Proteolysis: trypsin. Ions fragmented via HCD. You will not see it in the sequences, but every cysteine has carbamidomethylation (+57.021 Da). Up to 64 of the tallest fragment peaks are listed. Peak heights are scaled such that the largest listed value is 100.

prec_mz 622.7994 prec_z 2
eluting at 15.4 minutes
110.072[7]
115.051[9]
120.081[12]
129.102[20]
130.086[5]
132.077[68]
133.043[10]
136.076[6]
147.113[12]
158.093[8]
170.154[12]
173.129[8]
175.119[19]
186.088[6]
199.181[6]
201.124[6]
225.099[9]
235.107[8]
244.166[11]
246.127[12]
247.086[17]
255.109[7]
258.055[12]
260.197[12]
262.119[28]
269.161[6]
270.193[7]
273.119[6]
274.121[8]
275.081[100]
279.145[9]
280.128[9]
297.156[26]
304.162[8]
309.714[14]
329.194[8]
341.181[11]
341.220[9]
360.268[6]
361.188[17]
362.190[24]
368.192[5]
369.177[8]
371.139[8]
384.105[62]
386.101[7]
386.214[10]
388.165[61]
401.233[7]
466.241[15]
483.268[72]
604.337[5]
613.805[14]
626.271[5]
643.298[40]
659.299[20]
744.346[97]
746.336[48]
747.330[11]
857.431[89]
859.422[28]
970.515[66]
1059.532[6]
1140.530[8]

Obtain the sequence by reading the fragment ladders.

Since the precursor at m/z 622.7994 has charge 2+, its neutral mass is 1243.584 Da.

Take water plus a proton (19.018) as the start and read the y series from the C-terminus:
y1 175.119: +156.101 = R
y3 329.194: +154.075 = a gap that fits G + P (order open)
y4 386.214: +57.020 = G
y5 483.268: +97.054 = P
y6 643.298: +160.030 = C(+57.02)
y7 744.346: +101.048 = T
y8 857.431: +113.085 = L/I
y9 970.515: +113.084 = L/I
From the last y ion up to MH+: 274.08 = a gap that fits C(+57.02) + N (order open)

b series read N-terminus first; origin at a proton (1.007):
b2 275.081: +274.074 = a gap that fits C(+57.02) + N (order open)
b3 388.165: +113.084 = L/I

Result: <gap 274.074>LLTCPG<gap 154.075>R, incomplete where a mass is shown. Read L as L or I.

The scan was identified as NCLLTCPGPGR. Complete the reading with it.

274.074 Da is NC[+57.0215], whose residues add up to 274.074.
154.075 Da is PG, whose residues add up to 154.074.
Calculated mass 1243.580 Da; observed 1243.584 Da.

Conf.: high
Fragment annotation:
175.119: y1+
329.194: y3+
386.214: y4+
483.268: y5+
643.298: y6+
744.346: y7+
857.431: y8+
970.515: y9+
275.081: b2+
388.165: b3+
158.093: y1-NH3+
466.241: y5-NH3+
626.271: y6-NH3+
258.055: b2-NH3+
371.139: b3-NH3+
247.086: a2+
246.127: int CL-CO
274.121: int CL
133.043: immonium C(cam)